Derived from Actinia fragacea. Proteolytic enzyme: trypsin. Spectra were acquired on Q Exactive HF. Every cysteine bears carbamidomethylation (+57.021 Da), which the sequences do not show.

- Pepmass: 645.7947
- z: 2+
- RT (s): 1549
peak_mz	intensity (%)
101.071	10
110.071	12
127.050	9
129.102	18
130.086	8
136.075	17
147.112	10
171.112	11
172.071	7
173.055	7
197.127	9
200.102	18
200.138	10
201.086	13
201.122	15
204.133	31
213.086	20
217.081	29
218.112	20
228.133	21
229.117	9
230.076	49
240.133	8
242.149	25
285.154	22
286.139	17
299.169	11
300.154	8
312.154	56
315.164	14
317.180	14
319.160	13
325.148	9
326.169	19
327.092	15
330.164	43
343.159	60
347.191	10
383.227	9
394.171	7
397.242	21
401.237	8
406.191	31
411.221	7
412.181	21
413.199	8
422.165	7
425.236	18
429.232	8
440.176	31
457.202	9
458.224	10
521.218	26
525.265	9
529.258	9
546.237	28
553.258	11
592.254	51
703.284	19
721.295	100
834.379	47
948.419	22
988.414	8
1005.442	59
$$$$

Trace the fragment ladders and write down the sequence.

The precursor sits at m/z 645.7947 with charge 2+, so the neutral mass is 1289.575 Da.

Stepping through the y ions from the C-terminus, beginning from water plus a proton (19.018):
y1 147.112: +128.094 = K
y2 204.133: +57.021 = G
y3 319.160: +115.027 = D
y4 406.191: +87.031 = S
y5 521.218: +115.027 = D
y6 592.254: +71.036 = A
y7 721.295: +129.041 = E
y8 834.379: +113.084 = L/I
y9 948.419: +114.040 = N
y10 1005.442: +57.023 = G
Beyond the last y ion, up to the whole peptide (MH+): 285.14 = a gap that may be E + R, or V + W (this step gives no order)

With a proton (1.007) as the starting point, the b ladder from the N-terminus reads:
b2 173.055: +172.048 = a gap that may be D + G (this step gives no order)
b3 286.139: +113.084 = L/I
b4 343.159: +57.020 = G
b5 457.202: +114.043 = N

Putting the steps together: [gap 172.048]LGNLEADSDGK. This is not a full sequence. L is written for L/I.

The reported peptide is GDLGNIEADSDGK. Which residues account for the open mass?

172.048 Da is GD, whose residues add up to 172.048.
Peptide mass: 1289.574 Da (calculated).

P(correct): 0.99
Fragment ions:
y7	721.295
b4	343.159
y10	1005.442
y6	592.254
y8	834.379
y2	204.133
b5-NH3	440.176
y4	406.191
y5	521.218
y9	948.419
LGN internal	285.154
NI internal	228.133
y7-H2O	703.284
y1-H2O	129.102
b3	286.139
DL-CO internal	201.122
a4	315.164
EA internal	201.086
y3	319.160
b6-NH3	553.258
LG internal	171.112
y1	147.112
NI-CO internal	200.138
b5	457.202
b4-H2O	325.148
DL internal	229.117
y10-NH3	988.414
y1-NH3	130.086
GN internal	172.071
b2	173.055